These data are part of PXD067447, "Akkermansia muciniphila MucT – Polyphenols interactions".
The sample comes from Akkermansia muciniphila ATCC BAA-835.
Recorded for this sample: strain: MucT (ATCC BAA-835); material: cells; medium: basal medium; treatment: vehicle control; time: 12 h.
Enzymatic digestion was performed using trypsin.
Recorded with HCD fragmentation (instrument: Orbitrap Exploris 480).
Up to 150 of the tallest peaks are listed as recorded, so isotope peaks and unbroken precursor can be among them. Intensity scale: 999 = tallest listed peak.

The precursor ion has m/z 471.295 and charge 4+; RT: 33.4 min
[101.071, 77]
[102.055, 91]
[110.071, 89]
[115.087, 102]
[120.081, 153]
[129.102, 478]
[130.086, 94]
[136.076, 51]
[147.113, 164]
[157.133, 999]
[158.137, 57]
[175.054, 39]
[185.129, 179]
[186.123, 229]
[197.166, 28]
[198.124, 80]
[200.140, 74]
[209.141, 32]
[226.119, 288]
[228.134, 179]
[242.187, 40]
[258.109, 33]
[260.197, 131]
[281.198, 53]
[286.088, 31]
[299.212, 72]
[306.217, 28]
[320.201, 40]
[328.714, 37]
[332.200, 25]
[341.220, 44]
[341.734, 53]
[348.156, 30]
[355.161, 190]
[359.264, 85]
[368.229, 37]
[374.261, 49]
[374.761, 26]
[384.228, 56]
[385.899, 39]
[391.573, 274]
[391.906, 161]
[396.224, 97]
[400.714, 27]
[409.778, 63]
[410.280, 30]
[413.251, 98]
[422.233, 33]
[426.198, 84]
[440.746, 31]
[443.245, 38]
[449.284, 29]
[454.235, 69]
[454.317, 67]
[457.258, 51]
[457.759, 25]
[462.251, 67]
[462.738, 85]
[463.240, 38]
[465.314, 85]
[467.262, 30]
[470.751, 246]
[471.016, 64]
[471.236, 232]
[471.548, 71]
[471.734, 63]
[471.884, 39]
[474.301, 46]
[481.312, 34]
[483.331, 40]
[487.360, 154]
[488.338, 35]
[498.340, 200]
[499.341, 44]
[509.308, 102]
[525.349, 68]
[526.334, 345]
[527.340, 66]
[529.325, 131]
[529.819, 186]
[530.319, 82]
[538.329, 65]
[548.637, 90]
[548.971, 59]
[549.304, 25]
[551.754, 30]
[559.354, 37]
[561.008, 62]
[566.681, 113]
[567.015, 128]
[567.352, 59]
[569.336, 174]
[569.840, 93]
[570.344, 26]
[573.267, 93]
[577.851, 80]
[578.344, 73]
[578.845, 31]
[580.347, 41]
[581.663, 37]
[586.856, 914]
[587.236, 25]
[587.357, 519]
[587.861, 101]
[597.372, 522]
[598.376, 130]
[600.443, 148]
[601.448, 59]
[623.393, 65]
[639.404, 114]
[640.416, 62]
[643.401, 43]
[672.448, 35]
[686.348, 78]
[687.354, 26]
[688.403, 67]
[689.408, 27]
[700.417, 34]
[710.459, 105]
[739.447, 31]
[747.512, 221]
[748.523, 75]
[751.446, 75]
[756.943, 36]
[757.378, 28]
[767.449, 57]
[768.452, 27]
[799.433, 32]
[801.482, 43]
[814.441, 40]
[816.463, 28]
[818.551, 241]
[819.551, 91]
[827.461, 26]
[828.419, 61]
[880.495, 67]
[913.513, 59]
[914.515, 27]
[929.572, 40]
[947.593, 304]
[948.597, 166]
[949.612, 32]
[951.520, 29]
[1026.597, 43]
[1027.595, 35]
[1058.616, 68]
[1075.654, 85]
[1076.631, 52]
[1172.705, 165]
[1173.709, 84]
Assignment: AIGKINIPQEAFIKVLK - near certain, 99%
Modifications: none
Explained intensity: 66%
Cleavages seen: 13 of 16
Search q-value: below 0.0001
From protein: Elongation factor 4 (lepA, B2UQX7)
Location: 580-596
Organism: Akkermansia muciniphila
Residues whose order the peaks leave open: A1-I2, G3-I5
Marked peaks: a2 157.133; y10++ 586.856; b6 597.372; y10++ iso1 587.357; y1-H2O 129.102; y8 947.593; int(PQ) 226.119; y10+++ 391.573; y7 818.551; int(GK) 186.123; y6 747.512; int(PQE) 355.161; y9-NH3++ 529.819; int(IN) 228.134; b2 185.129; y8 iso1 948.597; y10 1172.705; y1 147.113; y10+++ iso1 391.906; y4 487.360; Imm-F 120.081; y5 600.443; y9-H2O++ 529.325; y2 260.197; b6 iso1 598.376; y15+++ iso1 567.015; y15+++ 566.681; b7 710.459; y10++ iso2 587.861; int(GKIN) 413.251; y1-NH3 130.086; int(PQEAF) 573.267; Imm-E 102.055; y7 iso1 819.551; y9 1075.654; y3 359.264; b5-H2O 465.314; y10 iso1 1173.709; int(PQEA) 426.198; y9-NH3++ iso1 530.319; y10-H2O++ 577.851; int(PQ-CO) 198.124; int(PQEAFI) 686.348; Imm-Q 101.071; int(IN-CO) 200.140; y10-NH3++ 578.344; y9-NH3 1058.616; y9++ 538.329; y7++ 409.778; y5 iso1 601.448; y15+++ iso2 567.352; a2 iso1 158.137; y6++ 374.261; y8++ 474.301; int(INI) 341.220; y11++ 643.401; b6-NH3 580.347; b5 483.331; y2-H2O 242.187; y12++ 700.417; int(QE) 258.109; y10-NH3++ iso1 578.845; int(EAF) 348.156; y7++ iso1 410.280; y6++ iso1 374.761; int(PQEAFI) iso1 687.354